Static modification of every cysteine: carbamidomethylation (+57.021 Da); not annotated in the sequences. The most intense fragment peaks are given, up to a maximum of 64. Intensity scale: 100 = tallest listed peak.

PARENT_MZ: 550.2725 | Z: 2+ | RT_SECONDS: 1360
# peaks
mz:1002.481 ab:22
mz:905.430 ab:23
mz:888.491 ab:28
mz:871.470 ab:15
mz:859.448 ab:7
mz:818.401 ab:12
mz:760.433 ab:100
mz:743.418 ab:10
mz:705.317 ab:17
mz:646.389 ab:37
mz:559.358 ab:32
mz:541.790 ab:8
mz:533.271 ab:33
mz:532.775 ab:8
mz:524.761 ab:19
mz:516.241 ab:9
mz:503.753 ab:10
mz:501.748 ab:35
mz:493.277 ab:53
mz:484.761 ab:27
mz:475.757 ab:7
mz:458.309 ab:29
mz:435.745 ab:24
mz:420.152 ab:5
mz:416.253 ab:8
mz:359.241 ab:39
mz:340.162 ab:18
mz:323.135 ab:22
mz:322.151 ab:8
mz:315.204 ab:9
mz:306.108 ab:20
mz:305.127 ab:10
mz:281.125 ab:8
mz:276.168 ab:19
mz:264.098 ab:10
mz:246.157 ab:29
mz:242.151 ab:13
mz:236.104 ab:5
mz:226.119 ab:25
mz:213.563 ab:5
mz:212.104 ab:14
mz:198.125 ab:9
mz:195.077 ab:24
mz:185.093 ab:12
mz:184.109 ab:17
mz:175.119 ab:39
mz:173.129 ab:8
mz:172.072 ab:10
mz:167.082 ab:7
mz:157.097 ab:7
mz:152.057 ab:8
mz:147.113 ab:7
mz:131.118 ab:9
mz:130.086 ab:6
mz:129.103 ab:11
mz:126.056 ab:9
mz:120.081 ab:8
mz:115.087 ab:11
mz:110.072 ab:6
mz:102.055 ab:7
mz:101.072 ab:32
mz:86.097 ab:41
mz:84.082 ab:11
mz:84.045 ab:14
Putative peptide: PPSLGDQETR, probability 99%
PTMs: none | Calculated mass: 1098.5306 Da | Precursor mass error: -0.1 ppm | Matched intensity: 26% | Protein's organism: Homo sapiens | Precursor neutral mass: 1098.530 Da
Fragment annotation: 84.045 -> imm. E-18, 86.097 -> imm. L/I, 101.072 -> imm. Q, 102.055 -> imm. E, 175.119 -> y1, 276.168 -> y2, 501.748 -> y9^2, 516.241 -> y4-17, 533.271 -> y4, 705.317 -> y6, 818.401 -> y7, 905.430 -> y8, 1002.481 -> y9

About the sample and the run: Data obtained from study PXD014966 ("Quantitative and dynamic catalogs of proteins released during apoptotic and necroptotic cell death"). The sample derives from Homo sapiens. Experimental condition: time: 1 h; method: label-free. Digestion enzyme: trypsin. Peptides were fragmented with HCD.